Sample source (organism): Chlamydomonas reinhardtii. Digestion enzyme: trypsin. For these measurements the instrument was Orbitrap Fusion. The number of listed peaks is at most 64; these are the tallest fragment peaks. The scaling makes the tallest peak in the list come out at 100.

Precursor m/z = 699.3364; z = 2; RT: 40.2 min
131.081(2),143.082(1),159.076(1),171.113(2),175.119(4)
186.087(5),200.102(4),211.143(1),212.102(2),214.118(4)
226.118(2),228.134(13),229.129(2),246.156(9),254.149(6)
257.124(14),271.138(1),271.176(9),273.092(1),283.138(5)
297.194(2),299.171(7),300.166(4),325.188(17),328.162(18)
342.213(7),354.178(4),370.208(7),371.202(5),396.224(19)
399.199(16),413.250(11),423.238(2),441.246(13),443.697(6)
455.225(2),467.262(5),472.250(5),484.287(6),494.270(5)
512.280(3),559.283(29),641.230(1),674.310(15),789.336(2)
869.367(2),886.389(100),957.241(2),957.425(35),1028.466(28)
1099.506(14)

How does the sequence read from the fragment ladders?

The 2+ precursor ion, m/z 699.3364, has neutral mass 1396.658 Da.

y ladder, starting at 19.018 for water plus a proton, read from the C-terminus:
y1 175.119: +156.101 = R
y2 246.156: +71.037 = A
y4 472.250: +226.094 = a gap (could be E + P, in either order)
y5 559.283: +87.033 = S
y6 674.310: +115.027 = D
y7 789.336: +115.026 = D
y8 886.389: +97.053 = P
y9 957.425: +71.036 = A
y10 1028.466: +71.041 = A
y11 1099.506: +71.040 = A
Gap between the last y ion and the whole peptide (MH+): 298.16 = a gap, left open

b series, read from the N-terminus, starting from a proton (1.007):
b2 171.113: +170.106 = a gap (could be A + V, or G + L/I, in either order)
b3 228.134: +57.021 = G
b4 299.171: +71.037 = A
b5 370.208: +71.037 = A
b6 441.246: +71.038 = A
b7 512.280: +71.034 = A

These singly charged ions give only part of the sequence: (170.106 Da)GAAAAPDDS(226.094 Da)AR.

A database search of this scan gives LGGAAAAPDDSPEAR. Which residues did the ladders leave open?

LG accounts for the 170.106 gap (calc. 170.106).
PE accounts for the 226.094 gap (calc. 226.095).
Peptide mass: 1396.658 Da (calculated).

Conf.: firm
Peaks accounted for: int(AA) 143.082, b2 171.113, y1 175.119, int(GGA) 186.087, int(GAA) 200.102, int(AAA) 214.118, b3 228.134, y2-NH3 229.129, y2 246.156, int(GGAA) 257.124, int(GAAA) 271.138, a4 271.176, b4 299.171, a5 342.213, b5 370.208, a6 413.250, b6-H2O 423.238, b6 441.246, y8++ 443.697, y4-NH3 455.225, y4 472.250, a7 484.287, b7-H2O 494.270, b7 512.280, y5 559.283, y6 674.310, y7 789.336, y8-NH3 869.367, y8 886.389, y9 957.425, y10 1028.466, y11 1099.506